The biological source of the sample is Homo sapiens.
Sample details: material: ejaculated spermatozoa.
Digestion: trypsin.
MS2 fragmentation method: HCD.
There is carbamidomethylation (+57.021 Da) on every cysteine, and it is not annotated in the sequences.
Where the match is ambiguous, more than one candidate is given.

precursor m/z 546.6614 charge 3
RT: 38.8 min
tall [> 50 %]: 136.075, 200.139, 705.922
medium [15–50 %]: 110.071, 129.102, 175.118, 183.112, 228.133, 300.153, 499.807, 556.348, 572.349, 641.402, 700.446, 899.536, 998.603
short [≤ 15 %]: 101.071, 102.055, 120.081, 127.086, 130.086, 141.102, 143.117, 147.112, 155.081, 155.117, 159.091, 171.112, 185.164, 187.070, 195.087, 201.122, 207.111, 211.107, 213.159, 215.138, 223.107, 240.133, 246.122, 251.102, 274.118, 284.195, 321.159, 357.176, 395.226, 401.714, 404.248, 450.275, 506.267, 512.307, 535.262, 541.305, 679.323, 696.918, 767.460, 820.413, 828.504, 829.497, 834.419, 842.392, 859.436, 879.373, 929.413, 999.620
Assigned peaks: 175.118 = y1, 572.349 = y5, 700.446 = y6, 828.504 = y7, 899.536 = y8, 450.275 = y8^2, 998.603 = y9, 499.807 = y9^2, 556.348 = y10^2, 641.402 = y12^2, 705.922 = y13^2, 228.133 = b2, 357.176 = b3, 696.918 = y13-H2O^2, 211.107 = b2-NH3, 200.139 = a2, 143.117 = internal GI-CO, 171.112 = internal GI, 185.164 = internal IV-CO, 187.070 = internal EG, 213.159 = internal IV, 284.195 = internal GII, 300.153 = internal LEG, 101.071 = imm Q, 102.055 = imm E
Shortlist:
- NLEGIIVAQKPATKR (confidence 0.99)
Mods: none
Chemical formula: C72H128N22O21
Theoretical neutral mass: 1636.9624 Da
Taxon: Homo sapiens
Neutral mass: 1636.962 Da